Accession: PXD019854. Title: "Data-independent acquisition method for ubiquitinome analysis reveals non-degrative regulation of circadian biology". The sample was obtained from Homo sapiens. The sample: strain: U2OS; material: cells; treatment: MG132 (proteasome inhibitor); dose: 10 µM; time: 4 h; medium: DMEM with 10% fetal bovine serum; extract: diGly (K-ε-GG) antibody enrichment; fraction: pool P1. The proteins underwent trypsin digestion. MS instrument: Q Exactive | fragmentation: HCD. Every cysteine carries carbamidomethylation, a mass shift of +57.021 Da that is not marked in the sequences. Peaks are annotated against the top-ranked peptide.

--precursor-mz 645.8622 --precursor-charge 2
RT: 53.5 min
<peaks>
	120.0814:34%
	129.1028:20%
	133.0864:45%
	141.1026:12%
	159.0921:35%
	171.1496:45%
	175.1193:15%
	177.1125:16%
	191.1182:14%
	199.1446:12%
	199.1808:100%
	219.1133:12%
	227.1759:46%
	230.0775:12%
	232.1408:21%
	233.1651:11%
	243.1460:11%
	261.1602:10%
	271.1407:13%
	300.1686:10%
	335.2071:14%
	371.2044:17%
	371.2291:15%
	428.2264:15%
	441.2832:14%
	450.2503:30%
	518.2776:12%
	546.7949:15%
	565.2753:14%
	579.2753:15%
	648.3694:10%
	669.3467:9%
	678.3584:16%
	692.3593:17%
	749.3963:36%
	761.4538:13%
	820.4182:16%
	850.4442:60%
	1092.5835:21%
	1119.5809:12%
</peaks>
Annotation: 120.0814 [imm F]; 171.1496 [a2]; 175.1193 [y1]; 199.1446 [b2]; 232.1408 [y2]; 441.2832 [b3]; 450.2503 [y4]; 546.7949 [y9^2+]; 565.2753 [y5]; 678.3584 [y6]; 749.3963 [y7]; 850.4442 [y8]; 1092.5835 [y9]
Top hit: VVK[GG]TALDAFGR (very high, 99%)
Modified residues: a diglycine remnant of ubiquitin on K3
Calculated mass: 1289.7092 Da
Matched intensity: 38%
Bonds covered: 8 of 10
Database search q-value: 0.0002
Taxon: Homo sapiens
Neutral mass: 1289.710 Da